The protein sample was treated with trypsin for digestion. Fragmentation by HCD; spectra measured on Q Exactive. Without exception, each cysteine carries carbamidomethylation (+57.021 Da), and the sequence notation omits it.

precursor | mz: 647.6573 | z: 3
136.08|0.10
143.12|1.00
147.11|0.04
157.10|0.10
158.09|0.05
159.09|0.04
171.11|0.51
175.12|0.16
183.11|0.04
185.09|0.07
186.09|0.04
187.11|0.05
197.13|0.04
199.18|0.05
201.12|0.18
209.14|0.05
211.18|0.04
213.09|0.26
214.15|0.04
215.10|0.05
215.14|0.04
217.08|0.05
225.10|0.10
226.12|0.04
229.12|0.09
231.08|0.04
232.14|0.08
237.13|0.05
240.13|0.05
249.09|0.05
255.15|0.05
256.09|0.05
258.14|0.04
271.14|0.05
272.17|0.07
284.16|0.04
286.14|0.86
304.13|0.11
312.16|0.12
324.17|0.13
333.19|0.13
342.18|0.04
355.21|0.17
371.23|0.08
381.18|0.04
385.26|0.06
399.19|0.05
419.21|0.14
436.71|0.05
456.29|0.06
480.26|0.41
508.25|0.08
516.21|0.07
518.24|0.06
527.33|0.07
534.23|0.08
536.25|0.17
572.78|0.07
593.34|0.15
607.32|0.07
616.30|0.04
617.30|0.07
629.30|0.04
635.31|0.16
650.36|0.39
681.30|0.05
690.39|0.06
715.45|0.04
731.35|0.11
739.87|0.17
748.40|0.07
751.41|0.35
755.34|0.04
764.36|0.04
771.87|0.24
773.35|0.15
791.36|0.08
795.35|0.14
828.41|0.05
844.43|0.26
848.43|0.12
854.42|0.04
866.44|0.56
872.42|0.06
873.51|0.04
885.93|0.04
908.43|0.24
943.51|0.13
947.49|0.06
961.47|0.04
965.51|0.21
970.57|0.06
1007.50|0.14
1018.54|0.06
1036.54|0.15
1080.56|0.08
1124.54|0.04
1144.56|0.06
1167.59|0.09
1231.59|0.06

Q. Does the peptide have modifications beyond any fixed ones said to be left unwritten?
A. Yes. Mods: oxidation on M15.

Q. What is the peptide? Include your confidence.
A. GIDLPDVSHVINFDM(+15.99)PR
Chance of being right: 99%
Other candidates: none found

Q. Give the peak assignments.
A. 143.12 is a2 | 158.09 is y1-NH3 | 171.11 is b2 | 175.12 is y1 | 255.15 is y2-NH3 | 258.14 is a3 | 272.17 is y2 | 286.14 is b3 | 312.16 is internal-PDV | 324.17 is internal-VSH | 355.21 is y3-CH4SO | 399.19 is internal-PDVS | 419.21 is y3 | 536.25 is internal-PDVSH | 572.78 is y9++ | 616.30 is y10++ | 617.30 is y5-CH4SO | 635.31 is internal-PDVSHV | 681.30 is y5 | 731.35 is y6-CH4SO | 739.87 is y13-CH4SO++ | 771.87 is y13++ | 795.35 is y6 | 828.41 is y14++ | 844.43 is y7-CH4SO | 885.93 is y15++ | 908.43 is y7 | 1007.50 is y8 | 1080.56 is y9-CH4SO | 1144.56 is y9 | 1167.59 is y10-CH4SO | 1231.59 is y10